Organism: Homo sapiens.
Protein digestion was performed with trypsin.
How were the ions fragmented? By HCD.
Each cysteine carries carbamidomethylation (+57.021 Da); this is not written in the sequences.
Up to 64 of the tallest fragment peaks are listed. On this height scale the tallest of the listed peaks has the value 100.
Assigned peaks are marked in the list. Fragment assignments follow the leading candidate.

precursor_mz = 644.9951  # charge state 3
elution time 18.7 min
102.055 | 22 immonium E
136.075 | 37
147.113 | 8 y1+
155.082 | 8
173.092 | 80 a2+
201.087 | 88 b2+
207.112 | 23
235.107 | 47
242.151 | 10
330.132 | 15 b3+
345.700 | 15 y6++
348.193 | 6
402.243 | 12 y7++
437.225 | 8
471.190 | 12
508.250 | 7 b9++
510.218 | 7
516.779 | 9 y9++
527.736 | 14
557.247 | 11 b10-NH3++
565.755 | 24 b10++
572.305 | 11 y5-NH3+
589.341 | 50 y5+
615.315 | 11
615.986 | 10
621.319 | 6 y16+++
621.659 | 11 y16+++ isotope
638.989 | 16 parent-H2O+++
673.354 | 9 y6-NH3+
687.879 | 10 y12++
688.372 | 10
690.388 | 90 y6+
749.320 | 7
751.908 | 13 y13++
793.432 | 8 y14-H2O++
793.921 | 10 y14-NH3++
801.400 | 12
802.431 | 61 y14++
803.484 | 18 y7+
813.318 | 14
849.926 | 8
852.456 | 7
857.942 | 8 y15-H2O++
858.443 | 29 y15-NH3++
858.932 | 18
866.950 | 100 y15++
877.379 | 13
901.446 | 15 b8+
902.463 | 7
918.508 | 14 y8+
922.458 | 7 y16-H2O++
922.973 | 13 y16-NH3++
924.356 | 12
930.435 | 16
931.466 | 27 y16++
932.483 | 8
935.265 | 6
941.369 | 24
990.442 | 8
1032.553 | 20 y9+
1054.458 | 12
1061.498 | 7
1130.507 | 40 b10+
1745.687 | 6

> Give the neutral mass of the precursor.
1931.963 Da, i.e. (m/z − 1.00728) × 3.

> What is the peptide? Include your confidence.
#1 AEETQRSVNDLTSQRAK - almost certain